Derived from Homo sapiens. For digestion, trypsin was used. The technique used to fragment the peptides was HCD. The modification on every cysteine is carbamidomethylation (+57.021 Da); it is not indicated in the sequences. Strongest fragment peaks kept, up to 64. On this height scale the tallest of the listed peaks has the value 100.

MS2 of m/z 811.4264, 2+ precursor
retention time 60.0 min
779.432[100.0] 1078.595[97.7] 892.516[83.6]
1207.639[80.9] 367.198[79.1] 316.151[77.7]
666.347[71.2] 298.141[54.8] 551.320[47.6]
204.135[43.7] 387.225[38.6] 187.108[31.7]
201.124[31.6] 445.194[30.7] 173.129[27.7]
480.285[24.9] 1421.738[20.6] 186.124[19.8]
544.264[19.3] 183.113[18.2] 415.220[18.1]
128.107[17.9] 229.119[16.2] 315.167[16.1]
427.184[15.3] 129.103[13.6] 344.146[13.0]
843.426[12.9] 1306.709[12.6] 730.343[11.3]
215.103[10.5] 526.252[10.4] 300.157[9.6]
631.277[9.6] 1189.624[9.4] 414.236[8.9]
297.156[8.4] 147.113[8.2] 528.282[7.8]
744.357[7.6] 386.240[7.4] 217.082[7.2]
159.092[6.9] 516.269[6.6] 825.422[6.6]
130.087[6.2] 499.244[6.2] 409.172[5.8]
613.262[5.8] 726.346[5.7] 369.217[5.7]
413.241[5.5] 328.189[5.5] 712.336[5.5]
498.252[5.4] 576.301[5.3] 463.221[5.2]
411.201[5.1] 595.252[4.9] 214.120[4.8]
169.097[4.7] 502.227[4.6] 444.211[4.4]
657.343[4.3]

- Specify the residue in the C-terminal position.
  Lysine, K.

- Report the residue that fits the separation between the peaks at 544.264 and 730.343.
  The two peaks differ by 186.079; this matches tryptophan (W), residue mass 186.079.

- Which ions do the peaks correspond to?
  y1-H2O at 129.103, y1-NH3 at 130.087, y1 at 147.113, imm W at 159.092, a2 at 173.129, b2-H2O at 183.113, y2-H2O at 186.124, y2-NH3 at 187.108, b2 at 201.124, y2 at 204.135, internal N[Deamidated]V at 215.103, internal TN[Deamidated] at 217.082, internal VE at 229.119, b3-H2O at 298.141, internal LDA at 300.157, b3 at 316.151, internal N[Deamidated]VE at 344.146, y3 at 367.198, a4 at 387.225, internal LLDA at 413.241, b4 at 415.220, internal TN[Deamidated]VE at 445.194, internal DALY at 463.221, y4 at 480.285, a5 at 516.269, b5-H2O at 526.252, internal VEWL at 528.282, b5 at 544.264, y5 at 551.320, y6 at 666.347, b6-H2O at 712.336, b6 at 730.343, y7 at 779.432, b7-H2O at 825.422, b7 at 843.426, y8 at 892.516, y9 at 1078.595, y10-H2O at 1189.624, y10 at 1207.639, y11 at 1306.709, y12 at 1421.738

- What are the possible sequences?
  {"VTN[Deamidated]VEWLLDALYGK": "99%"}